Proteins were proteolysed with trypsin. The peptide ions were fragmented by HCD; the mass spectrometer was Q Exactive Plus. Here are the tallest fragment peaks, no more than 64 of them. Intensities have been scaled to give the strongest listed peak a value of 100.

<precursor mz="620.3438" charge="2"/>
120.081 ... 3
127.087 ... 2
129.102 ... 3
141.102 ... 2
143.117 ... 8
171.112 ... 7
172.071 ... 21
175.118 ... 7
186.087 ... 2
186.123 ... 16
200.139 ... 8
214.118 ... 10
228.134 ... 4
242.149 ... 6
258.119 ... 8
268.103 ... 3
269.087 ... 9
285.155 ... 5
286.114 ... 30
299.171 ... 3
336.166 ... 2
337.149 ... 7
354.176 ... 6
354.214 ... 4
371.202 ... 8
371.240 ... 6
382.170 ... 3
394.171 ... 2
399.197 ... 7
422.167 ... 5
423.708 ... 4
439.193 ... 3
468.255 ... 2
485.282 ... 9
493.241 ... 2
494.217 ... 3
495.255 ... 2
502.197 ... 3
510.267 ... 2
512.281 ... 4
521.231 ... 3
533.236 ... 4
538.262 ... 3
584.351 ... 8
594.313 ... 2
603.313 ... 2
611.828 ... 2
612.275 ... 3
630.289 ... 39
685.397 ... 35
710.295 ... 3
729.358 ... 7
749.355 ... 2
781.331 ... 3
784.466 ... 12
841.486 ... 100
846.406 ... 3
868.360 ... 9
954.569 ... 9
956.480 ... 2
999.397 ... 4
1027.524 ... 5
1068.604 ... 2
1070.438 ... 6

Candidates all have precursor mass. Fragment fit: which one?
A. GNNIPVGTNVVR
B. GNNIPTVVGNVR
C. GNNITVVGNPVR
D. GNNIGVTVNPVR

Answer: D, GNNIGVTVNPVR. Looking at matched b and y ions, we get 7 for A, 7 for B, 9 for C and 12 for D.

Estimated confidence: secure
Marked peaks: 175.118: y1, 371.240: y3, 485.282: y4, 584.351: y5, 685.397: y6, 784.466: y7, 841.486: y8, 954.569: y9, 1068.604: y10, 172.071: b2, 286.114: b3, 399.197: b4, 354.214: y3-NH3, 468.255: y4-NH3, 268.103: b3-H2O, 269.087: b3-NH3, 382.170: b4-NH3, 439.193: b5-NH3, 538.262: b6-NH3, 258.119: a3, 371.202: a4, 611.828: precursor-NH3++, 186.123: internal-VN-CO, 200.139: internal-NI-CO, 214.118: internal-VN, 228.134: internal-NI, 285.155: internal-NIG
Likely interfering peptide: AVAMSATDGMMR (2+, m/z 620.77): 171.112: b2, 242.149: b3, 494.217: y4, 710.295: y6, 781.331: y7, 868.360: y8, 999.397: y9, 1070.438: y10